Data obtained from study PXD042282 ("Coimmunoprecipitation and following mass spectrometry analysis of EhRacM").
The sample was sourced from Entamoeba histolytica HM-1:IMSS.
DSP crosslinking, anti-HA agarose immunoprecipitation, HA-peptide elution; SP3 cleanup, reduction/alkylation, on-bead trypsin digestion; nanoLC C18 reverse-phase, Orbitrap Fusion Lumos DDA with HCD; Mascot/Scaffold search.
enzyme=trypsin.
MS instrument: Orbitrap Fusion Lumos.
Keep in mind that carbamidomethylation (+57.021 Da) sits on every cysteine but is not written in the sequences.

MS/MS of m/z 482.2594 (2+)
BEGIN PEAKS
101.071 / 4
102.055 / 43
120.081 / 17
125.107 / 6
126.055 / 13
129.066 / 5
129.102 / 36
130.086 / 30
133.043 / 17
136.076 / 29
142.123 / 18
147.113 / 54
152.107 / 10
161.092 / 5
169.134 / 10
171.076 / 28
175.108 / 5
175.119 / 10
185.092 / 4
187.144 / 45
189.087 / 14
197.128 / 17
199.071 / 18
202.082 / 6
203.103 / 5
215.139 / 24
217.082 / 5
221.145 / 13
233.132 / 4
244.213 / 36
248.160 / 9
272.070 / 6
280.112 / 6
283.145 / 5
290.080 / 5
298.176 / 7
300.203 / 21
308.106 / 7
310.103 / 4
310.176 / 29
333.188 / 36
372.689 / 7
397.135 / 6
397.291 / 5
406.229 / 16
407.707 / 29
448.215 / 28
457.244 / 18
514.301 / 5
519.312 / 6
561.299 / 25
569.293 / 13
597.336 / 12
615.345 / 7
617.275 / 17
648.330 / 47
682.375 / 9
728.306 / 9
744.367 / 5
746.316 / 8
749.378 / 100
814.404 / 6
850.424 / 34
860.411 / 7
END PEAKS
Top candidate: LTTSLDTGR - 0.99
Modified residues: none | Precursor error: +1.0 ppm | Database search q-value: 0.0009 | Source protein: Uncharacterized protein (EHI_023330, C4LUP4) | Protein positions: 564-572 | Taxon: Entamoeba histolytica | Order taken from the database: T7-G8
Marked peaks:
BEGIN PEAKS
101.071 / 4 = none
102.055 / 43 = none
120.081 / 17 = none
125.107 / 6 = none
126.055 / 13 = none
129.066 / 5 = none
129.102 / 36 = none
130.086 / 30 = none
133.043 / 17 = none
136.076 / 29 = none
142.123 / 18 = none
147.113 / 54 = none
152.107 / 10 = none
161.092 / 5 = none
169.134 / 10 = none
171.076 / 28 = none
175.108 / 5 = none
175.119 / 10 = y1
185.092 / 4 = none
187.144 / 45 = a2
189.087 / 14 = none
197.128 / 17 = b2-H2O
199.071 / 18 = none
202.082 / 6 = none
203.103 / 5 = none
215.139 / 24 = b2
217.082 / 5 = none
221.145 / 13 = none
233.132 / 4 = none
244.213 / 36 = none
248.160 / 9 = none
272.070 / 6 = none
280.112 / 6 = none
283.145 / 5 = none
290.080 / 5 = none
298.176 / 7 = b3-H2O
300.203 / 21 = none
308.106 / 7 = none
310.103 / 4 = none
310.176 / 29 = none
333.188 / 36 = y3
372.689 / 7 = none
397.135 / 6 = none
397.291 / 5 = none
406.229 / 16 = none
407.707 / 29 = none
448.215 / 28 = y4
457.244 / 18 = none
514.301 / 5 = none
519.312 / 6 = none
561.299 / 25 = y5
569.293 / 13 = none
597.336 / 12 = none
615.345 / 7 = none
617.275 / 17 = none
648.330 / 47 = y6
682.375 / 9 = none
728.306 / 9 = none
744.367 / 5 = none
746.316 / 8 = none
749.378 / 100 = y7
814.404 / 6 = none
850.424 / 34 = y8
860.411 / 7 = none
END PEAKS